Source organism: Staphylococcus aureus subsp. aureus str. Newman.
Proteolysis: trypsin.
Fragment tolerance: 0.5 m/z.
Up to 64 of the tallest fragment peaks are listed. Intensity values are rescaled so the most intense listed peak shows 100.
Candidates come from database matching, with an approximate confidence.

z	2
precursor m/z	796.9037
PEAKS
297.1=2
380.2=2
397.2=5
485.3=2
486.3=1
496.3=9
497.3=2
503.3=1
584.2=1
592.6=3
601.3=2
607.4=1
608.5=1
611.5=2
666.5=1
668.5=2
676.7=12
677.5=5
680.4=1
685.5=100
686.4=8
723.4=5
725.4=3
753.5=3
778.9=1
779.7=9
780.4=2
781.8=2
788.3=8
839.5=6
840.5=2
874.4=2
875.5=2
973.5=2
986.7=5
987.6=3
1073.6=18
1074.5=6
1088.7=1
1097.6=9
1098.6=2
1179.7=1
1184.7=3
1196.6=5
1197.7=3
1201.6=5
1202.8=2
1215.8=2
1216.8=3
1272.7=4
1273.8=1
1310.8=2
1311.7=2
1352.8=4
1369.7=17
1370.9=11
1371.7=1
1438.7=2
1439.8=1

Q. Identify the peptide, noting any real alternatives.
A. SK[Label:13C(6)15N(2)]PAQSFNNDVNQK[Label:13C(6)15N(2)], probability 0.99

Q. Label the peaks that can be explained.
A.
| m/z | ion |
|---|---|
| 685.5 | y12++ |
| 1073.6 | y9 |
| 1369.7 | y12 |
| 676.7 | y12-H2O++ or y12-NH3++ |
| 1370.9 | y12 iso1 |
| 496.3 | y4 |
| 1097.6 | b10 |
| 839.5 | y7 |
| 1074.5 | y9 iso1 |
| 397.2 | y3 |
| 1196.6 | b11 |
| 986.7 | y8 |
| 1201.6 | y10 |
| 1352.8 | y12-NH3 |
| 1272.7 | y11 |
| 1197.7 | b11 iso1 |
| 987.6 | y8 iso1 |
| 753.5 | y13++ |
| 1184.7 | y10-NH3 |
| 725.4 | y6 |
| 1098.6 | b10 iso1 |
| 380.2 | y3-NH3 |
| 611.5 | y5 |
| 497.3 | y4 iso1 |
| 1202.8 | y10 iso1 |
| 1438.7 | b13 |
| 503.3 | b5-NH3 |
| 607.4 | b6 |
| 1273.8 | y11 iso1 |
| 1439.8 | b13 iso1 |

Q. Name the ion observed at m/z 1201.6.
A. Peak m/z 1201.6 -> y10: the last 10 residues (QSFNNDVNQK), charge 1+.